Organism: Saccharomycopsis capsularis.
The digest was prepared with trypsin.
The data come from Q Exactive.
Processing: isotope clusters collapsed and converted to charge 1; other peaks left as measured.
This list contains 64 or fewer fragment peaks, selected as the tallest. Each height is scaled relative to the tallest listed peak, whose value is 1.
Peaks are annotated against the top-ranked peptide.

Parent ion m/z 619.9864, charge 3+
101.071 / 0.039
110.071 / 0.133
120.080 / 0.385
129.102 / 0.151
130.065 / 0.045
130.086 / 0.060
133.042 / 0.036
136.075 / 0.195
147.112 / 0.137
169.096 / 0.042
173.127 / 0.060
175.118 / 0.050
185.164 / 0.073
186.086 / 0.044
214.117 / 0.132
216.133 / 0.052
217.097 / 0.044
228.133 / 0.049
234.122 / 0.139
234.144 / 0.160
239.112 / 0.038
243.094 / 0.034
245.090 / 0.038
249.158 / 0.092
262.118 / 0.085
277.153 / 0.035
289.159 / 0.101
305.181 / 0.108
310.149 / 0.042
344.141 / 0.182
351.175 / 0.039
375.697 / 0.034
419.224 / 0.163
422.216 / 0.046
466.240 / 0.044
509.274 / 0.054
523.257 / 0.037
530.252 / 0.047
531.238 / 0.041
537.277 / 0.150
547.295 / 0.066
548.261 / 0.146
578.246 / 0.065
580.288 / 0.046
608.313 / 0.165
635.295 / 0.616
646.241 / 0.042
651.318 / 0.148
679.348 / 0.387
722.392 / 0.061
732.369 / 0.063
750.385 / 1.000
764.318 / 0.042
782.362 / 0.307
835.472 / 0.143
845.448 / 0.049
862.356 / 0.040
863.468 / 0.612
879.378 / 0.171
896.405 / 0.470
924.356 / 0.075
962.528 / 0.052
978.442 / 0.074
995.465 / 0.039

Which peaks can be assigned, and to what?
| m/z | ion |
|---|---|
| 147.112 | y1 +K |
| 234.144 | y2 +S |
| 305.181 | y3 +A |
| 419.224 | y4 +N |
| 548.261 | y5 +E |
| 635.295 | y6 +S |
| 782.362 | y7 +F |
| 896.405 | y8 +N |
| 995.465 | y9 +V |
| 228.133 | b2 +VQ |
| 466.240 | b4 +TH |
| 537.277 | b5 +A |
| 608.313 | b6 +A |
| 679.348 | b7 +A |
| 750.385 | b8 +A |
| 375.697 | b8^2 |
| 863.468 | b9 +L |
| 962.528 | b10 +V |
| 129.102 | y1-H2O |
| 130.086 | y1-NH3 |
| 216.133 | y2-H2O |
| 530.252 | y5-H2O |
| 531.238 | y5-NH3 |
| 879.378 | y8-NH3 |
| 978.442 | y9-NH3 |
| 732.369 | b8-H2O |
| 845.448 | b9-H2O |
| 722.392 | a8 |
| 835.472 | a9 |
| 186.086 | int. NA |
| 214.117 | int. VN |
| 234.122 | int. NF-CO |
| 239.112 | int. TH |
| 262.118 | int. NF |
| 310.149 | int. THA |
| 351.175 | int. HAAA |
| 101.071 | immonium Q |
| 110.071 | immonium H |
| 120.080 | immonium F |

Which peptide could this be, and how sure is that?
VQTHAAAALVNFSENASK, 99%

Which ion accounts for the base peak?
What appears at m/z 750.385 is b8, namely the first 8 residues (VQTHAAAA), charge 1+.

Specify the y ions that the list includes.
y1, y2, y3, y4, y5, y6, y7, y8 and y9.